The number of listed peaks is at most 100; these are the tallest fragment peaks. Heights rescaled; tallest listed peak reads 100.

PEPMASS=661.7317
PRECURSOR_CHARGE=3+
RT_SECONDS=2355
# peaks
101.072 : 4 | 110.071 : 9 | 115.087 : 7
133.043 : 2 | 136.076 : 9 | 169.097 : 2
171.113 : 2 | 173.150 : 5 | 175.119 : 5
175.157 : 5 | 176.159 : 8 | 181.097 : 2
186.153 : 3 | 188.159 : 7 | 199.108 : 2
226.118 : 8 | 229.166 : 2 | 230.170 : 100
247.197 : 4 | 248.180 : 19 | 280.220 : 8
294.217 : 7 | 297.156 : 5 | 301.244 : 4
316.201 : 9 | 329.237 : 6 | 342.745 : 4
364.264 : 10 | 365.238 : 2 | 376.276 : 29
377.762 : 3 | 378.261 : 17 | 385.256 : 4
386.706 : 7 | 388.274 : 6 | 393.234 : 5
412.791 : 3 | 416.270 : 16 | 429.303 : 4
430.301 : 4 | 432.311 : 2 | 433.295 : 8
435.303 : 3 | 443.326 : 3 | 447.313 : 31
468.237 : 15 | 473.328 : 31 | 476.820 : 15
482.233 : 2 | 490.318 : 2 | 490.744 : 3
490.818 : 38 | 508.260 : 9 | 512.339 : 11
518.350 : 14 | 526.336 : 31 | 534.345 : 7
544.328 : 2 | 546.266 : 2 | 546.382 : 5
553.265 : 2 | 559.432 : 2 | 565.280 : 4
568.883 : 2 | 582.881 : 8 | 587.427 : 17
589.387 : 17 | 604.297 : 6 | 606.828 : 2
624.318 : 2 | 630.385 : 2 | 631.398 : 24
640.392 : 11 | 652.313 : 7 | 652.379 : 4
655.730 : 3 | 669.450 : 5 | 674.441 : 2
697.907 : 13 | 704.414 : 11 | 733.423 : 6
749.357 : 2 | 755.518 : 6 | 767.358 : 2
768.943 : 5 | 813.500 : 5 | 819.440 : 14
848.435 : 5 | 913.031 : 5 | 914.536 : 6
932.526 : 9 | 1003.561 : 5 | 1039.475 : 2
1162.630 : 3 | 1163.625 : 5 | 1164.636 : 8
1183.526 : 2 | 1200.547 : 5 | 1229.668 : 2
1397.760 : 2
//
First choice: (+229.16)-K(+229.16)PAPQALDDAAAK(+229.16) (confidence 99%)
Modifications: a TMT 6/10/11-plex tag on the N-terminus, a TMT 6/10/11-plex tag on K1 and a TMT 6/10/11-plex tag on K13
Molecular formula: C80[13C]12H154N19[15N]3O25
Calculated monoisotopic mass: 1982.1769 Da
Backbone bonds with an ion: 11 of 12
Protein: Si:ch211-107o10.3 (si:ch211-107o10.3, A0A669B336)
Neutral mass: 1982.173 Da
Order not shown by the fragments: P4-Q5
Ion assignments: Imm-Q (101.072), intact tag (230.170), b1^2+ (294.217), internal-APQ (297.156), b2^2+ (342.745), y1 (376.276), b3^2+ (378.261), y2-18 (429.303), y2 (447.313), b5^2+ (490.818), y3 (518.350), b6^2+ (526.336), a1 (559.432), b7^2+ (582.881), b1 (587.427), y4 (589.387), b8^2+ (640.392), precursor-18^3+ (655.730), b9^2+ (697.907), y5 (704.414), b10^2+ (733.423), b3 (755.518), b11^2+ (768.943), y6 (819.440), y7 (932.526), y8 (1003.561)

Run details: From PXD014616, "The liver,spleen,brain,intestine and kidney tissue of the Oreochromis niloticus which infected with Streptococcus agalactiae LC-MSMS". This one is from Oreochromis niloticus niloticus. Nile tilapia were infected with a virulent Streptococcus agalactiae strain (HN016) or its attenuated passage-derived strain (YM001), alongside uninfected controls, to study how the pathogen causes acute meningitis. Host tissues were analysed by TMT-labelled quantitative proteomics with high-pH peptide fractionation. Digestion: trypsin. For these measurements the instrument was Q Exactive and fragmentation was done by HCD.